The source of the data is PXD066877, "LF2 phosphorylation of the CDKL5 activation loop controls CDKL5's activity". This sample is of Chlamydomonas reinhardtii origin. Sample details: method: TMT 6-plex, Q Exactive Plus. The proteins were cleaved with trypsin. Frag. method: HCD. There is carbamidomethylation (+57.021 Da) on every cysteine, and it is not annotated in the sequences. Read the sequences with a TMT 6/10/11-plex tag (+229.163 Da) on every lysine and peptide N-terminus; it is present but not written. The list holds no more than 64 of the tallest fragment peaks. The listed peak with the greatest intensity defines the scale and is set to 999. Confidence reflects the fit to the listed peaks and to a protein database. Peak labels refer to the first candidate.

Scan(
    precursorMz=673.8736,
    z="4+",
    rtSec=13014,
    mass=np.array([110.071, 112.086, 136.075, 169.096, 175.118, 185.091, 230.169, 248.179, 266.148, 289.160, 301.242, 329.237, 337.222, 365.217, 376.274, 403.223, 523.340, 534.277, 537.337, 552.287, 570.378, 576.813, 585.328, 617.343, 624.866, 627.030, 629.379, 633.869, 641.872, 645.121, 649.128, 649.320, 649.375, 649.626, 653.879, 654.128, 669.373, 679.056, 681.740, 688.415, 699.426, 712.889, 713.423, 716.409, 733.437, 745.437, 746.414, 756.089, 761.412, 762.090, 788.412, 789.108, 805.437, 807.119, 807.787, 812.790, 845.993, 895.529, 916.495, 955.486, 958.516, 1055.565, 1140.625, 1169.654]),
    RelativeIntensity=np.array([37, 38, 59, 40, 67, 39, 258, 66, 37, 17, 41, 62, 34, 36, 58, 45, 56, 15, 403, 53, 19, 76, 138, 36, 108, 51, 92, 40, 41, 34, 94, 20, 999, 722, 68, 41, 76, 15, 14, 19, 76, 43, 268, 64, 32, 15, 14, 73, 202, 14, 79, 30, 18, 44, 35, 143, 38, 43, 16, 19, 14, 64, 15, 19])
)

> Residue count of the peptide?
Number of residues: 23.

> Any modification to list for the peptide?
Yes, namely phosphorylation on S20.

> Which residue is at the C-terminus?
Arginine [R].

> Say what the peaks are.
{"649.375": "precursor-H3PO4++++", "649.626": "precursor-H3PO4++++ 13C", "537.337": "b7++", "713.423": "b11++", "230.169": "tag ion", "761.412": "y16-H3PO4++", "585.328": "y12-H3PO4++", "629.379": "b9++", "669.373": "precursor-H2O++++", "175.118": "y1+", "716.409": "b6+", "329.237": "b1+", "552.287": "y6-H3PO4+", "403.223": "y8-H3PO4++", "895.529": "b15++", "712.889": "y15-H3PO4++", "301.242": "a1+", "169.096": "internal-PA", "185.091": "internal-PS", "112.086": "Imm-R-NH3", "845.993": "b14++", "266.148": "internal-PAP", "365.217": "internal-PPAV", "617.343": "b5+", "1169.654": "y12-H3PO4+", "688.415": "a6+", "805.437": "y8-H3PO4+", "289.160": "y3+", "681.740": "b17+++"}

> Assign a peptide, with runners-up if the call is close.
VSGSGVKPSPAPPAVPRPPS[Phospho]GGR, probability 0.99

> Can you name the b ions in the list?
b1, b5, b6, b7, b9, b11, b14, b15 and b17.